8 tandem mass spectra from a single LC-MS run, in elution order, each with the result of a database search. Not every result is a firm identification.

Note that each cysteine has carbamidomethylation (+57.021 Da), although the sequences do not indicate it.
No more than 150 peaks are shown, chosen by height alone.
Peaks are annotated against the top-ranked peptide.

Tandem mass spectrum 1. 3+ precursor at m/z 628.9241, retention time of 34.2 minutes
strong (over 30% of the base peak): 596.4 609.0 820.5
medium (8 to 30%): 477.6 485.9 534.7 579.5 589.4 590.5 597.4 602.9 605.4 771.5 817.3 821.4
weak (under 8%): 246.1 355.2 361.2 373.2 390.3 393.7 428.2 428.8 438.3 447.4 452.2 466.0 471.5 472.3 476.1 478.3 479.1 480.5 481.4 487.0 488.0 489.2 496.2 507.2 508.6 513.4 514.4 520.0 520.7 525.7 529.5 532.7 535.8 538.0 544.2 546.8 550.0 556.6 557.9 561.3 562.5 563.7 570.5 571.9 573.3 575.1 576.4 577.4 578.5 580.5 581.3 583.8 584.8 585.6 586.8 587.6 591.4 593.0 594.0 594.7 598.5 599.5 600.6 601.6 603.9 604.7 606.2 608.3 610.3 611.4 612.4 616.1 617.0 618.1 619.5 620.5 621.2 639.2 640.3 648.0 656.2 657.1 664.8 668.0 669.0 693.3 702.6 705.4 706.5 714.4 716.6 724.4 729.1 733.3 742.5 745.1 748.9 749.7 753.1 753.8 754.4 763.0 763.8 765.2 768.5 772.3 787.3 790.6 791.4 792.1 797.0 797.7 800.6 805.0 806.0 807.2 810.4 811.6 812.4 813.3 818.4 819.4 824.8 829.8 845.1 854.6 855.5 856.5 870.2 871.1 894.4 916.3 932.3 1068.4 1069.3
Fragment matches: y2 = 246.1; b7-H3PO4(2+) = 428.2; b7(2+) = 477.6; b8-H3PO4(2+) = 485.9; b8(2+) or b9-H3PO4(2+) = 534.7; precursor-H3PO4(3+) = 596.4; b11(2+) = 705.4; b12(2+) = 763.0; b13-H3PO4(2+) = 771.5; y7 = 817.3; y7 iso1 = 818.4; b13(2+) = 820.5
Match: RESRQES[Phospho]DPEDDDVK
Estimated confidence: fairly high, 95%
Other possibilities: none in contention
Mods: phosphorylation on S7
Observed mass: 1883.750 Da

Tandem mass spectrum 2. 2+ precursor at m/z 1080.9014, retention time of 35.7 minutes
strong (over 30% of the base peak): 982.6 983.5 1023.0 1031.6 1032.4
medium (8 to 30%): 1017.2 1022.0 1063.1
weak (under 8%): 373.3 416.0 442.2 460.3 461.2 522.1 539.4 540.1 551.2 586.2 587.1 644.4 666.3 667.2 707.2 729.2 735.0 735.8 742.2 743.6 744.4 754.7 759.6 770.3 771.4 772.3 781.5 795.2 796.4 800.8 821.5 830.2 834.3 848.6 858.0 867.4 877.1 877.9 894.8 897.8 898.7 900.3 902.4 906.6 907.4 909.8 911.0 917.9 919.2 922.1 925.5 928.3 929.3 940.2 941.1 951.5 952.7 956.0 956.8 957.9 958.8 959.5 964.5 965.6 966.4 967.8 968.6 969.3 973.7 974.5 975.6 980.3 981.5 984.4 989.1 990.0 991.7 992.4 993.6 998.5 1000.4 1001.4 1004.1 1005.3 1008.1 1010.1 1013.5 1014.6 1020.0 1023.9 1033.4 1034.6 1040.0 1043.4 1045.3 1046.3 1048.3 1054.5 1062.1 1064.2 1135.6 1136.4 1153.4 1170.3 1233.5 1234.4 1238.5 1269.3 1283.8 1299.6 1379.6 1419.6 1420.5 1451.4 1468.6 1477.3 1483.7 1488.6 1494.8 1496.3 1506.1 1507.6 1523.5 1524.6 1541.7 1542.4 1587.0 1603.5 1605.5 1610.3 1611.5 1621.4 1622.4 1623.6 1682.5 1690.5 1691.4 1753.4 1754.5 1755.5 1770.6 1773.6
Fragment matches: y4-H3PO4 = 442.2; y4 = 540.1; b5 = 666.3; b5 iso1 = 667.2; y8 = 928.3; b7 = 951.5; y15(2+) = 956.0; b16-H3PO4(2+) = 958.8; precursor-H3PO4(2+) = 1031.6; b9 = 1233.5; b9 iso1 = 1234.4; b13 = 1621.4; b13 iso1 = 1622.4
Match: LHHYDERS[Phospho]DGESDS[Phospho]PEK
Estimated confidence: fairly high, 90%
Other possibilities: LHHYDERS[Phospho]DGES[Phospho]DSPEK (very low, 10%)
Same sequence; the site is what is uncertain.
Mods: phosphorylation on S8 and phosphorylation on S14
Observed mass: 2159.788 Da

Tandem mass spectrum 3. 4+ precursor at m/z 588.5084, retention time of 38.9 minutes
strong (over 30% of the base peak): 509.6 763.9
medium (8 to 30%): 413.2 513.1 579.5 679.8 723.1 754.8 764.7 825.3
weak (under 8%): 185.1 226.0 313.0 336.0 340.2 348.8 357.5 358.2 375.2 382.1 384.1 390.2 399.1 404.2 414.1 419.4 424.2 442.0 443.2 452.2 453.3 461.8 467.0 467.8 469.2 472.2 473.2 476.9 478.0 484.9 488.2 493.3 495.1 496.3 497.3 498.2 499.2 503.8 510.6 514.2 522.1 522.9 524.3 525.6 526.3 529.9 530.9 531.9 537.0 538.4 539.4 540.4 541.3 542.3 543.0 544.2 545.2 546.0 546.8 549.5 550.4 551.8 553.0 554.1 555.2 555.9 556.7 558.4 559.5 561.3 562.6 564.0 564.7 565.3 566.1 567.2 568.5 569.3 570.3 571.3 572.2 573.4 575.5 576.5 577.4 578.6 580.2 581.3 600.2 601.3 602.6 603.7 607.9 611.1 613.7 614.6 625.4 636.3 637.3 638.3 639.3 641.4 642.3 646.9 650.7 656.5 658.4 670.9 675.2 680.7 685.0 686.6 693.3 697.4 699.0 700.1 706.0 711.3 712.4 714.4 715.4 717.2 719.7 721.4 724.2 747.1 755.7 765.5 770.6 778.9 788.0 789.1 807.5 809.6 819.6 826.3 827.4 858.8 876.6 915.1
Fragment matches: b9(2+) = 413.2; y14(3+) = 509.6; b6 = 513.1; b6 iso1 = 514.2; b7 = 600.2; b7 iso1 = 601.3; y11(2+) = 636.3; y12(2+) = 679.8; y21(3+) = 723.1; y14-H2O(2+) = 754.8; y14(2+) = 763.9; b9 = 825.3; b9 iso1 = 826.3
Match: LAAGAESPQPASGNS[Phospho]PSEDDRSK
Estimated confidence: low, 55%
Other possibilities: LAAGAESPQPASGNSPSEDDRS[Phospho]K (low, 40%); LAAGAESPQPASGNSPS[Phospho]EDDRSK (very low, 5%)
Same sequence; the site is what is uncertain.
Observed mass: 2350.004 Da

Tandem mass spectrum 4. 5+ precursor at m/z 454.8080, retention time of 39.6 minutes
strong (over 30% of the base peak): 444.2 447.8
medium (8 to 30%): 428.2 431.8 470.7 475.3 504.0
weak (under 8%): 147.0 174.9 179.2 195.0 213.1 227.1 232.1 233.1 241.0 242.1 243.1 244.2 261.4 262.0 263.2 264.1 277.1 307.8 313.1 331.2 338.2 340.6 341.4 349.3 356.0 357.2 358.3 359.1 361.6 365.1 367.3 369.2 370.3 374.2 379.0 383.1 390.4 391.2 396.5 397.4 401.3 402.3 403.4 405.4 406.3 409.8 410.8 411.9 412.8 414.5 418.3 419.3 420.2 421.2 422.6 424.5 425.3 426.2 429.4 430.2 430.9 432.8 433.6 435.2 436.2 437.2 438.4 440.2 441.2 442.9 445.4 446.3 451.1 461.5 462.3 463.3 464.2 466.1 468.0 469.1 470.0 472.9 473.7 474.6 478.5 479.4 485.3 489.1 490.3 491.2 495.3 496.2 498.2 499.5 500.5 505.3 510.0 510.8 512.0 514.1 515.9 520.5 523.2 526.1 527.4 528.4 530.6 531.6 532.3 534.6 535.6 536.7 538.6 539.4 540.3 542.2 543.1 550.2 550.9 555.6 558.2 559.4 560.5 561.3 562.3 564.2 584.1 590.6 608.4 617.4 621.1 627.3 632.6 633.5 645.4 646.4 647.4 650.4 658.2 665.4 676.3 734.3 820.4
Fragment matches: y4-NH3 = 428.2; y4-NH3 iso1 = 429.4; b4 = 435.2; b4 iso1 = 436.2; y8(2+) = 475.3; y9(2+) or b11(2+) = 504.0; y10(2+) = 539.4
Match: SISFNVASGSGWAGGY[Phospho]GFGRGR
Estimated confidence: low, 45%
Other possibilities: S[Phospho]ISFNVASGSGWAGGYGFGRGR (very low, 25%); SIS[Phospho]FNVASGSGWAGGYGFGRGR (very low, 10%); none of these (very low, 20%)
Same sequence; the site is what is uncertain.
Observed mass: 2269.004 Da

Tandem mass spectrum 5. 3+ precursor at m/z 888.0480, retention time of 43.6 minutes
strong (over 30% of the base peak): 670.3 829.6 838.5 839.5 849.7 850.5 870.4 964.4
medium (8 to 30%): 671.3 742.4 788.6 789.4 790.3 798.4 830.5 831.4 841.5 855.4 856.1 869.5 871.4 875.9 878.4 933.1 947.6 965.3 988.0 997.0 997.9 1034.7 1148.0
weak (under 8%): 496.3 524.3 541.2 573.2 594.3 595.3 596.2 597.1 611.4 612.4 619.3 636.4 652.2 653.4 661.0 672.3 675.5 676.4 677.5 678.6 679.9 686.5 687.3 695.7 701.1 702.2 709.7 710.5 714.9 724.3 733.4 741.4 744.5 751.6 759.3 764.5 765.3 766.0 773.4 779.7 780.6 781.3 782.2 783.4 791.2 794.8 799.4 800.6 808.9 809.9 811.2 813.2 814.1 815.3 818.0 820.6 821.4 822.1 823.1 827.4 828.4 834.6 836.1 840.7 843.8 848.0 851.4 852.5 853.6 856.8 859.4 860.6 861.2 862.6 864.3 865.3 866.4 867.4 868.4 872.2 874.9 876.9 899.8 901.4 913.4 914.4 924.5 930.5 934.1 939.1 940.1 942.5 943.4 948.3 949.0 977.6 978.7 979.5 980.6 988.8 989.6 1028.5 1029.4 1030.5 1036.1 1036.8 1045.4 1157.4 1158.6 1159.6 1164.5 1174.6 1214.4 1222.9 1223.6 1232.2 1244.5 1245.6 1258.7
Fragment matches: y6 = 670.3; y6 iso1 = 671.3; y7 = 798.4; y7 iso1 = 799.4; y15(2+) = 849.7; precursor-H3PO4(3+) = 855.4; b7 = 865.3; y8 = 913.4; y8 iso1 = 914.4; b16(2+) = 933.1; b8 = 964.4; b8 iso1 = 965.3; b17-H2O(2+) = 988.0; b17(2+) = 997.0; y9 = 1028.5; y18(2+) = 1034.7; y11 = 1244.5; y11 iso1 = 1245.6
Match: SNS[Phospho]PENRVPTQQSEDDQPPEEAK
Estimated confidence: medium, 75%
Other possibilities: S[Phospho]NSPENRVPTQQSEDDQPPEEAK (very low, 25%)
Same sequence; the site is what is uncertain.
Observed mass: 2661.122 Da

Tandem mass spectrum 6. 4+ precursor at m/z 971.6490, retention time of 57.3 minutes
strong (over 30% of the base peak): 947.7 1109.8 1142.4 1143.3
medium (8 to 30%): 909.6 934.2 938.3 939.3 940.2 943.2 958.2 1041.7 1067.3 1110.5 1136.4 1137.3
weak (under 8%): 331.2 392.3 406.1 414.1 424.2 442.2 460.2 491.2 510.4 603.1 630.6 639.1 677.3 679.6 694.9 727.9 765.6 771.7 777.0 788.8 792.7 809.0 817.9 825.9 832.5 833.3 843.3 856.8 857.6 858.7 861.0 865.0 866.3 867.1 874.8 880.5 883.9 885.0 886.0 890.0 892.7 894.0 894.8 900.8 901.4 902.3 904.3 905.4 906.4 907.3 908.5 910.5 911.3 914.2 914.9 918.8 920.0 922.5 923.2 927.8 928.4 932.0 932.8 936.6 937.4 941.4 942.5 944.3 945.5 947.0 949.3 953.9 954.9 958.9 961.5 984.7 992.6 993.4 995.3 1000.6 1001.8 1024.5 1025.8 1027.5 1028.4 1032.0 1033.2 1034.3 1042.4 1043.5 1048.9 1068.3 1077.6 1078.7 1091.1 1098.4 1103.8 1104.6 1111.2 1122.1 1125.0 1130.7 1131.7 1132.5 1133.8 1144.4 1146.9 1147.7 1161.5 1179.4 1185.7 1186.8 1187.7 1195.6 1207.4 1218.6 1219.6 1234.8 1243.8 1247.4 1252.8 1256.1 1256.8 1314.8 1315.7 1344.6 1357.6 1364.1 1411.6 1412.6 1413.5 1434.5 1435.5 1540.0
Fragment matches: b4-H2O = 442.2; y17(2+) = 909.6; b17-H3PO4(2+) = 936.6; y18(2+) = 958.2; b19-H3PO4(2+) = 1028.4; y19(2+) = 1041.7; y20(2+) = 1091.1; y30(3+) or y31-H3PO4(3+) = 1109.8; y31-H2O(3+) = 1136.4; y31(3+) = 1142.4; y26(2+) = 1411.6
Match: ETTQPETCDGHGCETVS[Phospho]PSNSATPVSLGVQS[Phospho]PEHK
Estimated confidence: low, 55%
Other possibilities: ETTQPETCDGHGCETVSPS[Phospho]NSATPVSLGVQS[Phospho]PEHK (very low, 5%); ETT[Phospho]QPETCDGHGCETVSPSNSATPVSLGVQS[Phospho]PEHK (very low, 5%); ET[Phospho]TQPETCDGHGCETVSPSNSATPVSLGVQS[Phospho]PEHK (very low, 5%); none of these (very low, 30%)
Same sequence; the site is what is uncertain.
Observed mass: 3882.567 Da

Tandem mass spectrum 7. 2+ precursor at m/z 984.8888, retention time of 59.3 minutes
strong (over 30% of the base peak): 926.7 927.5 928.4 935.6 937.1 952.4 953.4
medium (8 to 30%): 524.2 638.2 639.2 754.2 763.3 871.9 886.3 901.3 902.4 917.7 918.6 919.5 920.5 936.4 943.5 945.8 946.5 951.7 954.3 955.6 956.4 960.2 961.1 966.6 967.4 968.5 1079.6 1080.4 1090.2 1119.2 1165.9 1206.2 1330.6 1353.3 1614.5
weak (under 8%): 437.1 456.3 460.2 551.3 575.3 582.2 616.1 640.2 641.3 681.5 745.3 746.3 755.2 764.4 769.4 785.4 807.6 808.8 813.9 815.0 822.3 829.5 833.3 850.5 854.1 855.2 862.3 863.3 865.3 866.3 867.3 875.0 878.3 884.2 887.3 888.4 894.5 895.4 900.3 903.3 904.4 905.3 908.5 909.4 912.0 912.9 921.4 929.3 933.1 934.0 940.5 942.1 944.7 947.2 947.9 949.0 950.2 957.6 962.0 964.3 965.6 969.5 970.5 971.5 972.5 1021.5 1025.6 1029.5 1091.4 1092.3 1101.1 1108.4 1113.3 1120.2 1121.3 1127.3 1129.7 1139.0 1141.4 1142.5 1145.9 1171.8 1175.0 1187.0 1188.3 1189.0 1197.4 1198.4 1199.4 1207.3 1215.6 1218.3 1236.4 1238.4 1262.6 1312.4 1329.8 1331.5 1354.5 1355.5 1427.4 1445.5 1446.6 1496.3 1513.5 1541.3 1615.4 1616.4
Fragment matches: y3 = 437.1; b4 = 456.3; y4 = 524.2; y5 = 639.2; y5 iso1 = 640.2; b6-H2O = 745.3; y6 = 754.2; y6 iso1 = 755.2; b6 = 763.3; b6 iso1 = 764.4; a7 = 822.3; b7-NH3 = 833.3; y7 = 855.2; y14(2+) = 871.9; b8-H3PO4 or y15-H2O(2+) = 919.5; precursor-H3PO4(2+) = 935.6; y8 = 952.4; y8 iso1 = 953.4; y10-H3PO4 = 1108.4; y9 = 1119.2; y9 iso1 = 1120.2; y10-H2O = 1188.3; b10-H2O = 1197.4; y10 = 1206.2; y10 iso1 = 1207.3; b11-H2O = 1312.4; b11 = 1330.6; b11 iso1 = 1331.5; y11 = 1353.3; y11 iso1 = 1354.5; b12-H2O = 1427.4; b12 = 1445.5; b12 iso1 = 1446.6; y12 = 1513.5; y13 = 1614.5; y13 iso1 = 1615.4
Match: LLQTCFSS[Phospho]PTDDSM[Oxidation]DR
Estimated confidence: fairly high, 85%
Other possibilities: LLQTCFS[Phospho]SPTDDSM[Oxidation]DR (very low, 10%)
Same sequence; the site is what is uncertain.
Mods: phosphorylation on S8 and oxidation on M14
Observed mass: 1967.763 Da

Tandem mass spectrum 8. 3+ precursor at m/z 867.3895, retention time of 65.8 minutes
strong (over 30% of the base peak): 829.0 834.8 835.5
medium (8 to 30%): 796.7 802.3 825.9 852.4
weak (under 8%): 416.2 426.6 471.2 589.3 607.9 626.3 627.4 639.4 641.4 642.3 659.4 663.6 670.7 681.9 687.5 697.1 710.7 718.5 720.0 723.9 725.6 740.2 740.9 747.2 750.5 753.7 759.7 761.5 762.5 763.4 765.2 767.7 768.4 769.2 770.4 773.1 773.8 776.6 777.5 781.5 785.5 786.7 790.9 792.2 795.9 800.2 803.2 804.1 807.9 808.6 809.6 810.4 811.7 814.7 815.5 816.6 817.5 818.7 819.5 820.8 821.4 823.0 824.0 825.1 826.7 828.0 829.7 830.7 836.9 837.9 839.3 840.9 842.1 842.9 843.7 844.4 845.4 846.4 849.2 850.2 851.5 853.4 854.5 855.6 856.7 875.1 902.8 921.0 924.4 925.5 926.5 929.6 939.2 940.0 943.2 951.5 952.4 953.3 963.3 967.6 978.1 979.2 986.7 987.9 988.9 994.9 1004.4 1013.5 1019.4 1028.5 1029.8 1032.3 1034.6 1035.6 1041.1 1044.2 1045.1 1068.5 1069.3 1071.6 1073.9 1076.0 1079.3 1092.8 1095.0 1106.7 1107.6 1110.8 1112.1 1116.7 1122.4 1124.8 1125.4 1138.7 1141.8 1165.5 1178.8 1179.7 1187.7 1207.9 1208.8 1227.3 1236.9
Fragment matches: y12(2+) = 639.4; y13(2+) = 697.1; b14-H3PO4(2+) = 776.6; precursor-H3PO4(3+) = 834.8; y8 = 852.4; y8 iso1 = 853.4; y9 = 951.5; y9 iso1 = 952.4
Match: KGS[Phospho]SEES[Phospho]VDEDRGLVPEPLPTAK
Estimated confidence: low, 50%
Other possibilities: KGSS[Phospho]EES[Phospho]VDEDRGLVPEPLPTAK (low, 40%); KGS[Phospho]S[Phospho]EESVDEDRGLVPEPLPTAK (very low, 5%)
Same sequence; the site is what is uncertain.
Observed mass: 2599.147 Da

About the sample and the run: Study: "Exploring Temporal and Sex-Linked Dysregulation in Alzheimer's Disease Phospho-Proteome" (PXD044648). In terms of species, the sample is from Mus musculus. Sample details: material: hippocampus; time: 9 months of age; extract: TiO2-enriched phosphopeptides. The protein sample was treated with trypsin for digestion. Acquired on LTQ Orbitrap Elite with CID. The fragment scans are low resolution (about ±0.5 m/z).